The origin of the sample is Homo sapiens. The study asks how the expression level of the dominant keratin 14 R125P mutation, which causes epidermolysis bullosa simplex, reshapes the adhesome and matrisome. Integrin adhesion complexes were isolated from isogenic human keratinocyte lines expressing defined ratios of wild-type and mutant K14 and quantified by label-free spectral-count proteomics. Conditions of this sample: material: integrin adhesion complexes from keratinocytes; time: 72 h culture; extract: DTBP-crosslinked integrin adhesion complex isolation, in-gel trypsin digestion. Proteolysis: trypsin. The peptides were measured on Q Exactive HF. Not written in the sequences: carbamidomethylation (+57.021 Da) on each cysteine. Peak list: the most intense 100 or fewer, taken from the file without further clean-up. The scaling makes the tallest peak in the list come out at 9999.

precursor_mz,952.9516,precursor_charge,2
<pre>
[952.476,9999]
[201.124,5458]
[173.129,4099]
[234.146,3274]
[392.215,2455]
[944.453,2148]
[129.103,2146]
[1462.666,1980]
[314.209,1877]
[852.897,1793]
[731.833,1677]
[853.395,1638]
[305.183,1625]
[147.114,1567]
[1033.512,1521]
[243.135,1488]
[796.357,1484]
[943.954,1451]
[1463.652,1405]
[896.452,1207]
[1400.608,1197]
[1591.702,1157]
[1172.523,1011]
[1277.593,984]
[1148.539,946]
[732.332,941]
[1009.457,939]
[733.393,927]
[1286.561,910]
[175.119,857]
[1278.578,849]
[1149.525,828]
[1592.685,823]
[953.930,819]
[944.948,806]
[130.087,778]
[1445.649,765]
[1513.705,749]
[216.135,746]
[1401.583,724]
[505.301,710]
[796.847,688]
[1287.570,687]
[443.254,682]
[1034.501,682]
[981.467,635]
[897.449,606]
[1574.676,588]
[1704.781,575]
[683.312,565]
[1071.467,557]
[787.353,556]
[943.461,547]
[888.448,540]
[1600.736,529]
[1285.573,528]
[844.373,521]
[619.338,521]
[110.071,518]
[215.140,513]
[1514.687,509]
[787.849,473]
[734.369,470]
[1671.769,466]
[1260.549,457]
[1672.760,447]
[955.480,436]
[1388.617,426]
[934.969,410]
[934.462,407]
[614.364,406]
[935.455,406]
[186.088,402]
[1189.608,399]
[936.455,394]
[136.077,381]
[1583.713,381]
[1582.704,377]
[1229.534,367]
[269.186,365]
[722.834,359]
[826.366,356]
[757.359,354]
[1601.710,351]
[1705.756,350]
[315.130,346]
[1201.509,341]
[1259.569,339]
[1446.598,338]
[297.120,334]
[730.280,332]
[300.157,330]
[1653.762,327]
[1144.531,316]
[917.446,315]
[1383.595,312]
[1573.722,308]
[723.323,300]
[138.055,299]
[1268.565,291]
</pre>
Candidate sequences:
#1 SLLEGQEDHYNNLSASK (99%)
Bonds covered: 14 of 16 | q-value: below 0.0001 | Measured neutral mass: 1903.889 Da
Fragment ions: 110.07 imm(H), 129.10 y_1-H2O, 130.09 y_1-NH3, 136.08 imm(Y), 147.11 y_1, 173.13 a_2, 186.09 int. GQ, 201.12 b_2, 215.14 int. LE-CO, 216.14 y_2-H2O, 234.15 y_2, 243.14 int. LE, 297.12 int. EGQ-H2O, 300.16 int. LEG, 305.18 y_3, 314.21 b_3, 315.13 int. EGQ, 392.22 y_4, 443.25 b_4, 505.30 y_5, 619.34 y_6, 722.83 y_13-H2O²⁺, 723.32 y_13-NH3²⁺, 731.83 y_13²⁺, 732.33 y_13²⁺ iso1, 733.39 y_7, 757.36 b_13²⁺, 787.35 y_14-H2O²⁺, 787.85 y_14-H2O²⁺ iso1, 796.36 y_14²⁺, 844.37 y_15-NH3²⁺, 852.90 y_15²⁺, 853.40 y_15²⁺ iso1, 896.45 y_8, 897.45 y_8 iso1, 943.95 p-H2O²⁺, 944.45 p-NH3²⁺, 944.95 p-NH3²⁺ iso1, 981.47 a_9, 1009.46 b_9, 1033.51 y_9, 1144.53 a_10, 1148.54 y_10, 1172.52 b_10, 1259.57 y_11-H2O, 1260.55 y_11-NH3, 1268.57 b_11-H2O, 1277.59 y_11, 1286.56 b_11, 1287.57 b_11 iso1, 1383.60 b_12-NH3, 1388.62 y_12-NH3, 1400.61 b_12, 1445.65 y_13-NH3, 1462.67 y_13, 1513.71 b_13, 1574.68 y_14-NH3, 1582.70 b_14-H2O, 1583.71 b_14-H2O iso1, 1591.70 y_14, 1600.74 b_14, 1653.76 b_15-H2O, 1671.77 b_15, 1672.76 b_15 iso1, 1704.78 y_15